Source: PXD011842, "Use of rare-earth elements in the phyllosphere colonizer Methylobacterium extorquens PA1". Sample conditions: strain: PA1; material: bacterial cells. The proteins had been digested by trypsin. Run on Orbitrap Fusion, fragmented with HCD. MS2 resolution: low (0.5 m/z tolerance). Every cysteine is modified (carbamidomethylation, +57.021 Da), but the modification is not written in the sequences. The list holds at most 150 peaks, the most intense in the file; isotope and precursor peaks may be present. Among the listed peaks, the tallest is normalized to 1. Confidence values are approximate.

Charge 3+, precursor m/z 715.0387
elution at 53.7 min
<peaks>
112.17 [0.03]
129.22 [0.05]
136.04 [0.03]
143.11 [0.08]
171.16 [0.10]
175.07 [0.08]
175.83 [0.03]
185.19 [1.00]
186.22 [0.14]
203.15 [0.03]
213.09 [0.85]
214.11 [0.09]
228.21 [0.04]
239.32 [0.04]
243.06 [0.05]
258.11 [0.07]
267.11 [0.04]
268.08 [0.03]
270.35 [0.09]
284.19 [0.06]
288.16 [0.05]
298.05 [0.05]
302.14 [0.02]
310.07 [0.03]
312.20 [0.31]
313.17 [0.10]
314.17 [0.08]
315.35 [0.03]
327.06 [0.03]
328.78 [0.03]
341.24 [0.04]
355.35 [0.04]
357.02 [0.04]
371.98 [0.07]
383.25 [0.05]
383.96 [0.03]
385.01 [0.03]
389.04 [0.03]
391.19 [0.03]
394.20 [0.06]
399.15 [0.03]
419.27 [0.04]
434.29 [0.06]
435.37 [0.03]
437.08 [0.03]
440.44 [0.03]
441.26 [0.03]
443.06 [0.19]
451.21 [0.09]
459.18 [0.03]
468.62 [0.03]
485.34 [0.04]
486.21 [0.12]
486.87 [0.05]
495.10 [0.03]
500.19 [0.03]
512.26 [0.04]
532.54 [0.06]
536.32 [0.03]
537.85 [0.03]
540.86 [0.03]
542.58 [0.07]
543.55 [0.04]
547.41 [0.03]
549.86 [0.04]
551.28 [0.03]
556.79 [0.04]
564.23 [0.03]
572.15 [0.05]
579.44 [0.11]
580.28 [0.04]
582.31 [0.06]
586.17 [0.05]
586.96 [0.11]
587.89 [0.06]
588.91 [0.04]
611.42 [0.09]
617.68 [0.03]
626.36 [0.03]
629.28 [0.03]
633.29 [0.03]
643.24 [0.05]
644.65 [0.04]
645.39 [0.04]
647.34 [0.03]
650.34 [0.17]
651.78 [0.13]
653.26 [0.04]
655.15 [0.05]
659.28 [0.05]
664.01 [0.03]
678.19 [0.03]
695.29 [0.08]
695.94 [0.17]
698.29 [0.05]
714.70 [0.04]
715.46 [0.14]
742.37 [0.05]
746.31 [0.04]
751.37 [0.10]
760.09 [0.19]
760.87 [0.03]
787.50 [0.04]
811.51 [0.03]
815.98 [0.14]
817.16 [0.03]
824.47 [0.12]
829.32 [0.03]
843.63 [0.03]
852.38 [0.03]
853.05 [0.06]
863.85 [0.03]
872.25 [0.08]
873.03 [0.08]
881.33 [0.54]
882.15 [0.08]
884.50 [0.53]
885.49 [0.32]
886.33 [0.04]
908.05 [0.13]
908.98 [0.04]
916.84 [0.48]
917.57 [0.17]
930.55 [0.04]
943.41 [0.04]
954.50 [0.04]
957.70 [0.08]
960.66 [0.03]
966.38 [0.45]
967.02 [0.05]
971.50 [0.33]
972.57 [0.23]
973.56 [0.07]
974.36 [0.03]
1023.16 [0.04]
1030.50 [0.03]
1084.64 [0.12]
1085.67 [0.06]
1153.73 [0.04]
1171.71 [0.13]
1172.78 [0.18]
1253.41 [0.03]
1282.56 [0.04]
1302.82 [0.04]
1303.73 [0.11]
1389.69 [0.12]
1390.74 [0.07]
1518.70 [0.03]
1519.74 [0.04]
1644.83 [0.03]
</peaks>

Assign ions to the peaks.
175.07 -> y1 +R, 288.16 -> y2 +L, 451.21 -> y3 +Y, 579.44 -> y4 +Q, 650.34 -> y5 +A, 787.50 -> y6 +H, 884.50 -> y7 +P, 443.06 -> y7++, 971.50 -> y8 +S, 486.21 -> y8++, 1084.64 -> y9 +L, 1171.71 -> y10 +S, 651.78 -> y11++ +M, 1389.69 -> y12 +S, 1518.70 -> y13 +E, 760.09 -> y13++, 852.38 -> y15++ +GQ, 881.33 -> y16++ +G, 916.84 -> y17++ +A, 611.42 -> y17+++, 966.38 -> y18++ +V, 213.09 -> b2 +VI, 312.20 -> b3 +V, 383.25 -> b4 +A, 586.96 -> b12++, 633.29 -> y5-NH3, 185.19 -> a2, 284.19 -> a3, 136.04 -> imm(Y), 580.28 -> y4 13C, 885.49 -> y7 13C, 1085.67 -> y9 13C, 1390.74 -> y12 13C

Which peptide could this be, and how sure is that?
  VIVAGGQESMSLSPHAQYLR (0.99)

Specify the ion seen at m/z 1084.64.
At m/z 1084.64 the ion is y9, which denotes the last 9 residues (LSPHAQYLR), charge 1+.